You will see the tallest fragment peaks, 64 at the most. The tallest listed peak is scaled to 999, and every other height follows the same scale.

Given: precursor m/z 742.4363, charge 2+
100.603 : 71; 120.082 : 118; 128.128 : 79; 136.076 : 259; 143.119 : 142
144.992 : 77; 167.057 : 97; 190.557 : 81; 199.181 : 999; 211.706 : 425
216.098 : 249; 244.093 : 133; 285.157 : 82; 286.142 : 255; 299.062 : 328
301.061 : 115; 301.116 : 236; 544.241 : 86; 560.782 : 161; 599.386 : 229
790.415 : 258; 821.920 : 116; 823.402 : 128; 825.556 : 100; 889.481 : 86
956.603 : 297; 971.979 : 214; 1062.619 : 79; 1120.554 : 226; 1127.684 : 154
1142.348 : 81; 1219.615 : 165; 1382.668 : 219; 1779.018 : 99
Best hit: TGGAAGLMLLPILTR
Est. probability: 90%
Modified residues: none | Formula: C66H118N18O18S | Calculated monoisotopic mass: 1482.8592 Da | Error: -0.8 ppm | Share of listed intensity explained: 14% | Bonds covered: 4 of 14 | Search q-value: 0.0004 | Measured neutral mass: 1482.858 Da
Peaks accounted for: 216.10 b3+ | 599.39 y5+ | 825.56 y7+ | 956.60 y8+

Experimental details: The sample was taken from Bacillus subtilis subsp. subtilis str. 168. Recorded for this sample: strain: 168. The digest was prepared with trypsin. The peptides were measured on Q Exactive.